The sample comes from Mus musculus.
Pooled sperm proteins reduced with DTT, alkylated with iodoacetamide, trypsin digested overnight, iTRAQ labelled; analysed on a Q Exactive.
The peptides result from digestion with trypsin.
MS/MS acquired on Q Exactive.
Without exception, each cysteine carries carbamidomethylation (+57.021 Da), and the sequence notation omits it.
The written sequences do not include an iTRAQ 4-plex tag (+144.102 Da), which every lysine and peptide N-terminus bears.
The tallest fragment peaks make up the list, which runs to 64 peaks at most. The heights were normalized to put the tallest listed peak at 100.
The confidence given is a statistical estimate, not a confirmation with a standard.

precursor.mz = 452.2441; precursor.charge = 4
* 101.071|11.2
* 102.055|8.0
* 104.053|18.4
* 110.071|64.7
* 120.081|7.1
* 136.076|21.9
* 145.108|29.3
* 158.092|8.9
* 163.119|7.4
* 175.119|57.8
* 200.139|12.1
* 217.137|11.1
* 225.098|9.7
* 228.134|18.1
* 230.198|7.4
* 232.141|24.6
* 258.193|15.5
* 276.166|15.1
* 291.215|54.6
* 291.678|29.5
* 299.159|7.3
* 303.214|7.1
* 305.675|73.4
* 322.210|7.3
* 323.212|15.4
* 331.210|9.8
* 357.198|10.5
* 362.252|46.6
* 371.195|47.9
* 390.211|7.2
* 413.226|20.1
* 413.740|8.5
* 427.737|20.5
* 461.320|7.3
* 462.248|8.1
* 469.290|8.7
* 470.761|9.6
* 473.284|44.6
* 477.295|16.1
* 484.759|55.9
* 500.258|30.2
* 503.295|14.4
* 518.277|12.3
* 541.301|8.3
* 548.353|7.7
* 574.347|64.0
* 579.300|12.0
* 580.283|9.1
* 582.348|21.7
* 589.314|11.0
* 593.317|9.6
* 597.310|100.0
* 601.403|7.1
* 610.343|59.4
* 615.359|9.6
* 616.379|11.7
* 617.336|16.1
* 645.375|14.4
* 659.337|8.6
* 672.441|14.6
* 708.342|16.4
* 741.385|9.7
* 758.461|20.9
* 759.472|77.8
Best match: LTNHMINLQPSHTR
Assignment confidence: high, 99%
Mods: only the fixed ones; Monoisotopic mass: 1804.9488 Da; Share of listed intensity explained: 57%; Bond coverage: 12 of 13; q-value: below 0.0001; Precursor neutral mass: 1804.947 Da; Order not fixed by the main ion series: T2-N3
Ions assigned:
* 101.071|11.2 imm(Q)
* 102.055|8.0 unknown
* 104.053|18.4 imm(M)
* 110.071|64.7 imm(H)
* 120.081|7.1 unknown
* 136.076|21.9 unknown
* 145.108|29.3 intact tag
* 158.092|8.9 y1-NH3
* 163.119|7.4 unknown
* 175.119|57.8 y1
* 200.139|12.1 internal IN-CO
* 217.137|11.1 unknown
* 225.098|9.7 internal SH
* 228.134|18.1 internal IN
* 230.198|7.4 a1
* 232.141|24.6 unknown
* 258.193|15.5 b1
* 276.166|15.1 y2
* 291.215|54.6 unknown
* 291.678|29.5 unknown
* 299.159|7.3 y5^2+
* 303.214|7.1 unknown
* 305.675|73.4 b4^2+
* 322.210|7.3 unknown
* 323.212|15.4 unknown
* 331.210|9.8 unknown
* 357.198|10.5 unknown
* 362.252|46.6 unknown
* 371.195|47.9 b5^2+
* 390.211|7.2 unknown
* 413.226|20.1 y3
* 413.740|8.5 unknown
* 427.737|20.5 b6^2+
* 461.320|7.3 unknown
* 462.248|8.1 unknown
* 469.290|8.7 unknown
* 470.761|9.6 unknown
* 473.284|44.6 b3
* 477.295|16.1 unknown
* 484.759|55.9 b7^2+
* 500.258|30.2 y4
* 503.295|14.4 unknown
* 518.277|12.3 unknown
* 541.301|8.3 b8^2+
* 548.353|7.7 unknown
* 574.347|64.0 unknown
* 579.300|12.0 y5-H2O
* 580.283|9.1 y5-NH3
* 582.348|21.7 a4
* 589.314|11.0 unknown
* 593.317|9.6 b4-NH3
* 597.310|100.0 y5
* 601.403|7.1 unknown
* 610.343|59.4 b4
* 615.359|9.6 unknown
* 616.379|11.7 unknown
* 617.336|16.1 unknown
* 645.375|14.4 unknown
* 659.337|8.6 unknown
* 672.441|14.6 unknown
* 708.342|16.4 y6-NH3
* 741.385|9.7 b5
* 758.461|20.9 unknown
* 759.472|77.8 unknown